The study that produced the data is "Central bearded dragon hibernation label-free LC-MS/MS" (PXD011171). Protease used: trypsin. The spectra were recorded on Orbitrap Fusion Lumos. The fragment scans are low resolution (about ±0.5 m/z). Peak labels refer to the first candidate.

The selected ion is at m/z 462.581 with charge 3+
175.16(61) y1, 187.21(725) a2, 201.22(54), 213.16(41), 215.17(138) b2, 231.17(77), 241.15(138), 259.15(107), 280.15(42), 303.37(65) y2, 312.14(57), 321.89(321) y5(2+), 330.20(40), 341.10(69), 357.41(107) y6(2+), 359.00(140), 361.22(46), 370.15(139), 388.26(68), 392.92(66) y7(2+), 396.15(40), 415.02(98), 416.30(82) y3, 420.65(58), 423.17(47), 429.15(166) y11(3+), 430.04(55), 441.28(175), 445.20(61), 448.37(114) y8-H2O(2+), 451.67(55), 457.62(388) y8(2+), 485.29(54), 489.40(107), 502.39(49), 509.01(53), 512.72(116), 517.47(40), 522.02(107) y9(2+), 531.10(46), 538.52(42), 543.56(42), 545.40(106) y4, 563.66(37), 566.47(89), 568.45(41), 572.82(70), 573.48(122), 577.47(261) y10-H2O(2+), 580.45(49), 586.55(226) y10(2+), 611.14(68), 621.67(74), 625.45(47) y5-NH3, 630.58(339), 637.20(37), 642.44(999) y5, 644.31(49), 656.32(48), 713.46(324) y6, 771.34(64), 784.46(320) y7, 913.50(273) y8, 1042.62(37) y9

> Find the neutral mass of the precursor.
1384.721 Da, i.e. (m/z − 1.00728) × 3.

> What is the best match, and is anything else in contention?
  TIEEEAAPEIKR [0.99]

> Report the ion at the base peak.
m/z 642.44 represents y5, namely the last 5 residues (PEIKR), charge 1+.

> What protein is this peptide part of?
Voltage-dependent L-type calcium channel subunit alpha (CACNA1S, A0ABM5G7D1), residues 1585 to 1596.

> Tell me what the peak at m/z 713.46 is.
m/z 713.46 is identified as y6, representing the last 6 residues (APEIKR), charge 1+.